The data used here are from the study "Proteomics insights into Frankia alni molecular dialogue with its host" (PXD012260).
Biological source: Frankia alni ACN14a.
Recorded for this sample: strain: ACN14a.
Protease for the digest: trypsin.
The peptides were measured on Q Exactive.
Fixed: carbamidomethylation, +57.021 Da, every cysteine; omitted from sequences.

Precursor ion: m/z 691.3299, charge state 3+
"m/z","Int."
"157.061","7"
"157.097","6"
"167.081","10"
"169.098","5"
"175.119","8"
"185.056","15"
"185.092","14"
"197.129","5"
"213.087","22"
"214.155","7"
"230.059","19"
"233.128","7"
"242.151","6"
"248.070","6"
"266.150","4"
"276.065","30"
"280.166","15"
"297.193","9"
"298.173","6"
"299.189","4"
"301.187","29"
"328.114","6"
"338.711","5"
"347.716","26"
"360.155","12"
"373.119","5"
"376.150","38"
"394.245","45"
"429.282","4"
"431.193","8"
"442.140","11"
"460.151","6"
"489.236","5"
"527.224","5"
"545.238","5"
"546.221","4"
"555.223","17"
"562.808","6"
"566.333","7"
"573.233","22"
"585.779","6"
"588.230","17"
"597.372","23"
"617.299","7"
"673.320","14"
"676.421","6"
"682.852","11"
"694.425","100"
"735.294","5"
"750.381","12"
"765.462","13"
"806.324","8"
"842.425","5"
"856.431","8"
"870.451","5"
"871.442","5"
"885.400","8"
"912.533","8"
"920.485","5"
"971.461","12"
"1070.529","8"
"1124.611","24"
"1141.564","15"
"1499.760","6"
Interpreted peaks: {"301.187": "y3+", "429.282": "y4+", "597.372": "y6+", "299.189": "y6++", "694.425": "y7+", "347.716": "y7++", "765.462": "y8+", "912.533": "y9+", "1124.611": "y11+", "562.808": "y11++", "1499.760": "y14+", "750.381": "y14++", "276.065": "b2+", "373.119": "b3+", "460.151": "b4+", "573.233": "b5+", "242.151": "y5-NH3++", "442.140": "b4-H2O+", "555.223": "b5-H2O+", "248.070": "a2+", "545.238": "a5+", "157.097": "int(PS-CO)", "167.081": "int(PS-H2O)", "169.098": "int(AP)", "185.092": "int(PS)", "213.087": "int(DP)", "266.150": "int(APP)", "297.193": "int(PAK)", "328.114": "int(DPD)", "360.155": "int(PDF)", "376.150": "int(PYD)", "394.245": "int(PPAK)", "431.193": "int(PDFA)", "489.236": "int(LPYD)", "588.230": "int(PYDPD)", "673.320": "int(PSLPYD)", "735.294": "int(PYDPDF)"}
Assignment: CDPSLPYDPDFAPPAKPGK (very high, 99%)
Modifications: only the fixed ones | Chemical formula: C94H138N22O29S | Calculated monoisotopic mass: 2070.9721 Da | Precursor mass error: -2.0 ppm | Bond coverage: 11 of 18 | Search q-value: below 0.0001 | Protein: Valine--tRNA ligase (valS, Q0RP11) | Location: 120-138 | Precursor neutral mass: 2070.968 Da